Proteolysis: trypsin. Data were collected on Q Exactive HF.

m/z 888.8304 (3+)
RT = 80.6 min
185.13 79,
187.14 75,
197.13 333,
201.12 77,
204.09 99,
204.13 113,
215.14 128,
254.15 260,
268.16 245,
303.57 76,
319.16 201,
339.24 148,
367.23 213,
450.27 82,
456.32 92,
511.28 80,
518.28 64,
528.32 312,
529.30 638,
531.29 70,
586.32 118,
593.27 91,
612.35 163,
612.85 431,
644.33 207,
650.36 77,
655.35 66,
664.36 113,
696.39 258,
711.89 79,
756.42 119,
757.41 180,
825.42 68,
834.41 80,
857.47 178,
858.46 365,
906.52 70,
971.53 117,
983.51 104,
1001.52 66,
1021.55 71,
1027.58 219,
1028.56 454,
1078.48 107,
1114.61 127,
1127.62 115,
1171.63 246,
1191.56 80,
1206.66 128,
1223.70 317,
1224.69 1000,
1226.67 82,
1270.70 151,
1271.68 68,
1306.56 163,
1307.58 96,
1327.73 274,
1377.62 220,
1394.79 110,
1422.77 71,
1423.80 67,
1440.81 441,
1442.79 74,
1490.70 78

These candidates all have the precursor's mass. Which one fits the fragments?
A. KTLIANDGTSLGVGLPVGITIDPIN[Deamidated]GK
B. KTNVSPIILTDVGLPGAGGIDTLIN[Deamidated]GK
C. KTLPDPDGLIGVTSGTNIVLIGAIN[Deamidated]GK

Answer: A

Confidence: 98%
Fragment matches:
| m/z | ion |
|---|---|
| 204.13 | y2 |
| 319.16 | y3 |
| 529.30 | y5 |
| 644.33 | y6 |
| 757.41 | y7 |
| 858.46 | y8 |
| 971.53 | y9 |
| 1028.56 | y10 |
| 1127.62 | y11 |
| 1224.69 | y12 |
| 612.85 | y12++ |
| 1394.79 | y14 |
| 456.32 | b4 |
| 756.42 | b7 |
| 1001.52 | b10 |
| 1114.61 | b11 |
| 1171.63 | b12 |
| 586.32 | b12++ |
| 1270.70 | b13 |
| 1327.73 | b14 |
| 664.36 | b14++ |
| 1440.81 | b15 |
| 1206.66 | y12-H2O |
| 983.51 | b10-H2O |
| 655.35 | b14-H2O++ |
| 1423.80 | b15-NH3 |
| 711.89 | b15-H2O++ |
| 185.13 | int(IA) |
| 187.14 | int(TL-CO) |
| 197.13 | int(PV) |
| 201.12 | int(SL) |
| 215.14 | int(TL) |
| 254.15 | int(PVG) |
| 268.16 | int(GLP) |
| 367.23 | int(VGLP) |